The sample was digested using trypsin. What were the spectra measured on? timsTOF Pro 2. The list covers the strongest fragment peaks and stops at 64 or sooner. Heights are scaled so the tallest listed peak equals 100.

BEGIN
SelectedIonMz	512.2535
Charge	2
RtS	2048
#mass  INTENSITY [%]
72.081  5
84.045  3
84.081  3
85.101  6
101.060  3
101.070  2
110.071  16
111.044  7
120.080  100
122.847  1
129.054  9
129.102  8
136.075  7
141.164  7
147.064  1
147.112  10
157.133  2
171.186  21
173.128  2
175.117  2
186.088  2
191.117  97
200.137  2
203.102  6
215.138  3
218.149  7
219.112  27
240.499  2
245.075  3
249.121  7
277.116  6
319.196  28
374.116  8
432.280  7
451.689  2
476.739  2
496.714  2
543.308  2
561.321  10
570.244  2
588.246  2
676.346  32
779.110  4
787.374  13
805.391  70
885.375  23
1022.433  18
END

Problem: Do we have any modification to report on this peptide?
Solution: The answer is no.

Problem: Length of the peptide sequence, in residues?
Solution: 9 residues long.

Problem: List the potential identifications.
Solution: AFEDEITAK [0.99]

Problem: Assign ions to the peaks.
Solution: 84.05: immonium E-18, 84.08: immonium K-17, 120.08: immonium F, 129.10: y(1)-18, 147.11: y(1), 191.12: a(2), 200.14: y(2)-18, 215.14: internal IT, 218.15: y(2), 219.11: b(2), 245.08: internal ED, 249.12: internal FE-28, 277.12: internal FE, 319.20: y(3), 374.12: internal EDE, 432.28: y(4), 543.31: y(5)-18, 561.32: y(5), 676.35: y(6), 787.37: y(7)-18, 805.39: y(7)

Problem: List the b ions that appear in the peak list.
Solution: b2.

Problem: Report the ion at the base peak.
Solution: mz=120.080; ion=immonium F; description=the immonium ion of phenylalanine